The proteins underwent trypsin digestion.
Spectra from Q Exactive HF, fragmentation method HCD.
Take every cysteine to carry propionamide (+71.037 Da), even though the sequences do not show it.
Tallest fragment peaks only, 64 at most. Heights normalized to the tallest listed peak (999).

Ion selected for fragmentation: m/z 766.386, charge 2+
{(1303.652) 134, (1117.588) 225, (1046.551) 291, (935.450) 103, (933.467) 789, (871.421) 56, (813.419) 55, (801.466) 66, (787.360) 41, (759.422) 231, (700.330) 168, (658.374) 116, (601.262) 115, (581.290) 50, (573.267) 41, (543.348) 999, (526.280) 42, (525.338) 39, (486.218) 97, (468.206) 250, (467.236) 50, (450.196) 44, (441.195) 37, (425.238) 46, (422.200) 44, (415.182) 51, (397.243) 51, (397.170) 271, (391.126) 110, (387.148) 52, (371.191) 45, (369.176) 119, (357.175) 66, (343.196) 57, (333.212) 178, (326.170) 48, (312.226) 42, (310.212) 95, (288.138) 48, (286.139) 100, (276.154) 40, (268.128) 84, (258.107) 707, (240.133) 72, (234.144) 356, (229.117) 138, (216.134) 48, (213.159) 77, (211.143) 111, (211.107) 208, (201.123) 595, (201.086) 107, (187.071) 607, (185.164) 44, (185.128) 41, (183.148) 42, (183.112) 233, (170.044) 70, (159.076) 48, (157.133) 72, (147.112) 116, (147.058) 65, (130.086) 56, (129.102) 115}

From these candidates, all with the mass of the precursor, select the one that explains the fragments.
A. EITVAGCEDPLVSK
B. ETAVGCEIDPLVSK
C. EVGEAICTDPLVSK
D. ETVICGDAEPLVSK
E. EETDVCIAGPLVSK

It's C: EVGEAICTDPLVSK.

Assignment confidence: 0.99
What each peak is: 129.102 (y1-H2O+) | 130.086 (y1-NH3+) | 147.112 (y1+) | 157.133 (AI-CO internal) | 159.076 (GE-CO internal) | 183.148 (PL-CO internal) | 185.128 (AI internal) | 185.164 (LV-CO internal) | 187.071 (GE internal) | 201.086 (EA internal) | 201.123 (a2+) | 211.107 (b2-H2O+) | 211.143 (PL internal) | 213.159 (LV internal) | 216.134 (y2-H2O+) | 229.117 (b2+) | 234.144 (y2+) | 258.107 (GEA internal) | 268.128 (b3-H2O+) | 286.139 (b3+) | 288.138 (IC internal) | 310.212 (PLV internal) | 326.170 (DPL internal) | 333.212 (y3+) | 357.175 (VGEA internal) | 371.191 (GEAI internal) | 391.126 (CTD internal) | 397.170 (b4-H2O+) | 397.243 (PLVS internal) | 415.182 (b4+) | 425.238 (DPLV internal) | 467.236 (y8++) | 468.206 (b5-H2O+) | 486.218 (b5+) | 525.338 (y5-H2O+) | 543.348 (y5+) | 581.290 (b6-H2O+) | 658.374 (y6+) | 759.422 (y7+) | 933.467 (y8+) | 1046.551 (y9+) | 1117.588 (y10+) | 1303.652 (y12+)